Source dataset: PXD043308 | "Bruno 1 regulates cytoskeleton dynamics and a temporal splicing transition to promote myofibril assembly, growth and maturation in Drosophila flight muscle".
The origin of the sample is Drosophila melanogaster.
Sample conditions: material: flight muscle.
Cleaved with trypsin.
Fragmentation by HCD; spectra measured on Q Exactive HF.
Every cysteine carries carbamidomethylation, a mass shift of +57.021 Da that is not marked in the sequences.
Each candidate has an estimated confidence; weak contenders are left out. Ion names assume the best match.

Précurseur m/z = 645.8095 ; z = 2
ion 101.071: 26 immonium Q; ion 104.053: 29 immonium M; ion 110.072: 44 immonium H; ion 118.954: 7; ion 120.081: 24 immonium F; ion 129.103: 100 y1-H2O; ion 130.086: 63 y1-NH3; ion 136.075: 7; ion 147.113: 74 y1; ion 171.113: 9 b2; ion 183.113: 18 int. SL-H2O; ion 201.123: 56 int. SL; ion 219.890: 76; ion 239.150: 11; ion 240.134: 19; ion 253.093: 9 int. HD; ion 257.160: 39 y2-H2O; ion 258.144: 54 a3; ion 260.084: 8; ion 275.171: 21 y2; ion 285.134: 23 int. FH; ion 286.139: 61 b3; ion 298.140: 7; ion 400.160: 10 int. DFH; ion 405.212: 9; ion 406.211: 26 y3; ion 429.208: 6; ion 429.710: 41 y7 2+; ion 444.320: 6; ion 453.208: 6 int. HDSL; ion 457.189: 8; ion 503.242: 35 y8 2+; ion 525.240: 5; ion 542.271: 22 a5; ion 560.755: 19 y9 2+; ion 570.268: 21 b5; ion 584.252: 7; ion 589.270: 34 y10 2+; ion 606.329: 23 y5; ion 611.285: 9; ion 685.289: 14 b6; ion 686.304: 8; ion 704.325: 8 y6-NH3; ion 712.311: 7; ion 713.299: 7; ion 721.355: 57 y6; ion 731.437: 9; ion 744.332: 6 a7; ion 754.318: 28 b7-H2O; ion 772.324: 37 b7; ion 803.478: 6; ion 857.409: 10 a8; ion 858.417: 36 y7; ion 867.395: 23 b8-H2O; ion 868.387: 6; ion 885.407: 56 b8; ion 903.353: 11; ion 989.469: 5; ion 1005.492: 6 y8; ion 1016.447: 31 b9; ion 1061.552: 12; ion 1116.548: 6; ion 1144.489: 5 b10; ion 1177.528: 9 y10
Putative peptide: LGDFHDSLMQK (secure)
Modified residues: none; Chemical formula: C56H87N15O18S; Matched intensity: 82%; Cleavages seen: 10 of 10; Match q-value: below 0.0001; Species: Drosophila melanogaster; Observed mass: 1289.604 Da